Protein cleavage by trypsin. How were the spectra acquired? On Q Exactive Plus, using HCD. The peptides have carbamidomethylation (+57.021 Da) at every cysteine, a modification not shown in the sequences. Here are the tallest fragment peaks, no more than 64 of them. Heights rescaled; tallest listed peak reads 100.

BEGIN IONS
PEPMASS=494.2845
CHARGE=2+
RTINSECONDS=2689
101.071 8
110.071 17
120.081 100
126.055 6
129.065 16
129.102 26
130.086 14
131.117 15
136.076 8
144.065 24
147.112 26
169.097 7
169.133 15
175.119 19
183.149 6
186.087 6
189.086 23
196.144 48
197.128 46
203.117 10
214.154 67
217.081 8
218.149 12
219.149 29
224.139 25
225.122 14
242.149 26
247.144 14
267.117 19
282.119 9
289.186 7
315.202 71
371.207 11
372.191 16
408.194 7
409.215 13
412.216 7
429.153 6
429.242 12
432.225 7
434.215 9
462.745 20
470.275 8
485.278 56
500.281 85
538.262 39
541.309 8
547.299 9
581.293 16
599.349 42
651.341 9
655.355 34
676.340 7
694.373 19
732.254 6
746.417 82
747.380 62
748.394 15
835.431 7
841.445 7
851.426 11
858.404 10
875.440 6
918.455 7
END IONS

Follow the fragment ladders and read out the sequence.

Converting the precursor at m/z 494.2845 (2+) to neutral mass gives 986.554 Da.

The y ladder begins at 19.018 (water plus a proton) and is read from the C-terminus:
y1 147.112: +128.094 = K
y2 218.149: +71.037 = A
y3 315.202: +97.053 = P
y4 429.242: +114.040 = N
y5 500.281: +71.039 = A
y6 599.349: +99.068 = V
y7 746.417: +147.068 = F
Subtract the last y ion from the whole peptide (MH+): 241.14 = tentatively L/I + Q, order unknown

Putting the steps together: [241.14 Da]FVANPAK. This is not a full sequence.

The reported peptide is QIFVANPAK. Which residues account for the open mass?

241.14 Da is QI, whose residues add up to 241.143.
Whole peptide: calculated 986.555 Da, measured 986.554.

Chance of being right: 0.99
Marked peaks:
101.071  a1
120.081  imm. F
129.102  y1-H2O
130.086  y1-NH3
147.112  y1
169.097  internal PA
186.087  internal AN
214.154  a2
218.149  y2
219.149  internal FV-CO
224.139  b2-H2O
225.122  b2-NH3
242.149  b2
247.144  internal FV
315.202  y3
371.207  b3-H2O
372.191  b3-NH3
412.216  y4-NH3
429.242  y4
432.225  internal FVAN
470.275  b4-H2O
485.278  p-H2O++
500.281  y5
541.309  b5-H2O
599.349  y6
655.355  b6-H2O
746.417  y7
Likely interfering peptide: LQAEIQMR, 2+, precursor 494.77. Ions: y1 175.119, y3 434.215, y4 547.299, y5 676.340, y6 747.380, y7 875.440